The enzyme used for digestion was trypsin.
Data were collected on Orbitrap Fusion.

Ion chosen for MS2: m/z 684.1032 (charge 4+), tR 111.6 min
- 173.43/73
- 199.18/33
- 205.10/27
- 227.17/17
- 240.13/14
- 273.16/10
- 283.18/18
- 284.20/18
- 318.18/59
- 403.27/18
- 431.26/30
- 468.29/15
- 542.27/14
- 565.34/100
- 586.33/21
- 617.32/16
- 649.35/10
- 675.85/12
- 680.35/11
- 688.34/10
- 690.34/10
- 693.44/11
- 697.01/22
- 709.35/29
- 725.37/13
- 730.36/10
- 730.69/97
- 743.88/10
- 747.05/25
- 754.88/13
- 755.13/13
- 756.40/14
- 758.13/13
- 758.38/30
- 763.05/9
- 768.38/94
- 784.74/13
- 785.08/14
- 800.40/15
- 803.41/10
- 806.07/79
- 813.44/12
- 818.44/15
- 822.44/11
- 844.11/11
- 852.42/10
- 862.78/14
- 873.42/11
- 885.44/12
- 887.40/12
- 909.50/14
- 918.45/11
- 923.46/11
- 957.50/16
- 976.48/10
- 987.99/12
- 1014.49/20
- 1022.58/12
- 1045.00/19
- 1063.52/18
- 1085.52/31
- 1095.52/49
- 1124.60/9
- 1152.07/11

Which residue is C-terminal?
R = arginine.

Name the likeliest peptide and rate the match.
FGILITDESNRIM(ox)EFEEKPPVPR - 0.99

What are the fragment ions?
y(4) 468.29; y(5) 565.34; y(5)²⁺ 283.18; y(6) 693.44; y(17)²⁺ 1045.00; y(17)³⁺ 697.01; y(18)²⁺ 1095.52; y(18)³⁺ 730.69; y(19)²⁺ 1152.07; y(19)³⁺ 768.38; y(20)³⁺ 806.07; y(22)³⁺ 862.78; b(2) 205.10; b(3) 318.18; b(4) 431.26; a(4) 403.27; int(IL-CO) 199.18; int(IL) 227.17; int(GIL) 284.20

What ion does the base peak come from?
m/z 565.34 corresponds to y(5), i.e. the last 5 residues (PPVPR), charge 1+.

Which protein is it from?
Glucose-1-phosphate adenylyltransferase (glgC, A0A3E2VRS8, Enterocloster citroniae), residues 164 to 186 (not unique: other genes encoding it, 1).